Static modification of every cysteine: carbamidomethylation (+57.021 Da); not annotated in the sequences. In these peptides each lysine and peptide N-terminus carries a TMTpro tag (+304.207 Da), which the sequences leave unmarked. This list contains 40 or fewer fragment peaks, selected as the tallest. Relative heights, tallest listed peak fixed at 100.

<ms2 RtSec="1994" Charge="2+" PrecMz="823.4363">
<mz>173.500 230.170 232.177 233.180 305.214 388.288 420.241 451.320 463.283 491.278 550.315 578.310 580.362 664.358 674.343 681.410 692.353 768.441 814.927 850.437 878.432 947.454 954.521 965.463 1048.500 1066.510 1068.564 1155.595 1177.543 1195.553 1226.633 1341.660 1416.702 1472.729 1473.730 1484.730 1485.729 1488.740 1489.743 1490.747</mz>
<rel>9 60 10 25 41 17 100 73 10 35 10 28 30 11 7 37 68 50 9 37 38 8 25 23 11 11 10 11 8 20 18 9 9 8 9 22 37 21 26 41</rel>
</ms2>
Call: DASNWSTEK - confident
Modifications: only the fixed ones
Precursor mass error: -1.5 ppm
Cleavages seen: 8 of 8
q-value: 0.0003
Precursor neutral mass: 1644.858 Da
Residues the ladder does not order: none
Identified fragments:
305.214,whole tag
420.241,b1
451.320,y1
463.283,a2
491.278,b2
550.315,a3
578.310,b3
580.362,y2
664.358,a4
674.343,b4-H2O
681.410,y3
692.353,b4
768.441,y4
814.927,p-NH3^2
850.437,a5
878.432,b5
947.454,b6-H2O
954.521,y5
965.463,b6
1048.500,b7-H2O
1066.510,b7
1068.564,y6
1155.595,y7
1177.543,b8-H2O
1195.553,b8
1226.633,y8

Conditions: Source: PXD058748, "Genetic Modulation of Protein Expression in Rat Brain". The sample under study is from Rattus norvegicus. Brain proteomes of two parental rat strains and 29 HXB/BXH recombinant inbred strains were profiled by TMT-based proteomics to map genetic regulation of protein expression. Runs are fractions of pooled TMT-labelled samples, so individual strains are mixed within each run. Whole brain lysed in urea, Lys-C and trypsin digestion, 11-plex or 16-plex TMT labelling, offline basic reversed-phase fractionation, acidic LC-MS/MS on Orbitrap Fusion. Experimental condition: material: whole brain. The digest was prepared with trypsin. Spectra were recorded on Orbitrap Fusion using HCD fragmentation.